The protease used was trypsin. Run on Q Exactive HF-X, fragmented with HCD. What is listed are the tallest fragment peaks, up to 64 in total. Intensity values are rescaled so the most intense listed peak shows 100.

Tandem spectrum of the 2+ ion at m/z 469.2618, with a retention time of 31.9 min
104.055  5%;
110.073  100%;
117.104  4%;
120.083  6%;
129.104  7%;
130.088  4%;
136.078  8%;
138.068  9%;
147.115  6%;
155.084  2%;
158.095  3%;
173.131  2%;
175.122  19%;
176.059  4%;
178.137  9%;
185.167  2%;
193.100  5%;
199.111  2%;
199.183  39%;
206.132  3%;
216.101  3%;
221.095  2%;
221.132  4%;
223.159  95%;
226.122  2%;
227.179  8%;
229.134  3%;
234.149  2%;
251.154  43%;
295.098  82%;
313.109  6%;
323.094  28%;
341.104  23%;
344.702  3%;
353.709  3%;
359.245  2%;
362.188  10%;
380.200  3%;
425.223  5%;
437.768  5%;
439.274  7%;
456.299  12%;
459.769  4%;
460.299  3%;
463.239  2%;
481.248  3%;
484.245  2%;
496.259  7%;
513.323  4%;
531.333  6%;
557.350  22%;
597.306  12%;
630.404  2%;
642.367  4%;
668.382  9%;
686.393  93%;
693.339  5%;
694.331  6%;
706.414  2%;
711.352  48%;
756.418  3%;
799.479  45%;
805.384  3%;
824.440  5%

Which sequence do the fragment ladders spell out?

Converting the precursor at m/z 469.2618 (2+) to neutral mass gives 936.509 Da.

Reading the y ions from the C-terminus, with water plus a proton (19.018) as the start:
y1 175.122: +156.104 = R
y3 425.223: +250.101 = a gap, perhaps S + Y
y4 496.259: +71.036 = A
y5 597.306: +101.047 = T
y6 711.352: +114.046 = N
y7 824.440: +113.088 = L/I
What is left from the last y ion to MH+: 113.08 = L/I

These steps get as far as LLNTA(250.101 Da)R, leaving the gaps open. Any L could be I.

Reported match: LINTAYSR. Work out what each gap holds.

Gap 250.101 -> YS (250.095)
The peptide's calculated mass is 936.503 Da.

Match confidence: 90%
Ion assignments:
175.122,y1
425.223,y3
496.259,y4
597.306,y5
711.352,y6
824.440,y7
227.179,b2
158.095,y1-NH3
693.339,y6-H2O
694.331,y6-NH3
199.183,a2
136.078,immonium Y
Likely co-fragmented peptide: HIETPLAR, 2+, precursor 468.77. Ions: b2 251.154, y3 359.245, b3 380.200, y4 456.299, b4 481.248, y5 557.350, y6 686.393, y7 799.479